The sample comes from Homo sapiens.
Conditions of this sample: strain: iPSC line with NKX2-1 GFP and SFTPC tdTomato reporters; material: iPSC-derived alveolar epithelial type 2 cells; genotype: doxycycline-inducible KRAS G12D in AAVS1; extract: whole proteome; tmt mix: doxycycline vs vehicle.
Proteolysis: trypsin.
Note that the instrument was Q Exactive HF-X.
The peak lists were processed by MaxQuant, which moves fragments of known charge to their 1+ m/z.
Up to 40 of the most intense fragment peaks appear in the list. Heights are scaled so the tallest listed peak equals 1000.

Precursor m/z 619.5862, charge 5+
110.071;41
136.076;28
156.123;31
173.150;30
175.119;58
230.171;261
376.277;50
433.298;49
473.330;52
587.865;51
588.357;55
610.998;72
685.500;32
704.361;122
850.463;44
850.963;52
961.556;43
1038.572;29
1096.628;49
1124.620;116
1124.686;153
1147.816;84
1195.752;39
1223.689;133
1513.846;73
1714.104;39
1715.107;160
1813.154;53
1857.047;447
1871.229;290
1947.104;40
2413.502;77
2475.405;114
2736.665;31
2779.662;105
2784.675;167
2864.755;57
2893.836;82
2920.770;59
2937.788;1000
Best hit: (+229.16)-EREPPSIK(+229.16)TDK(+229.16)PK(+229.16)PTPK(+229.16)
Estimated probability: 60%
Not ruled out: another sequence or form (confidence 40%)
Fragment ions: tag ion = 230.171; y2+ = 473.330; y1+ = 376.277; b7+ = 1038.572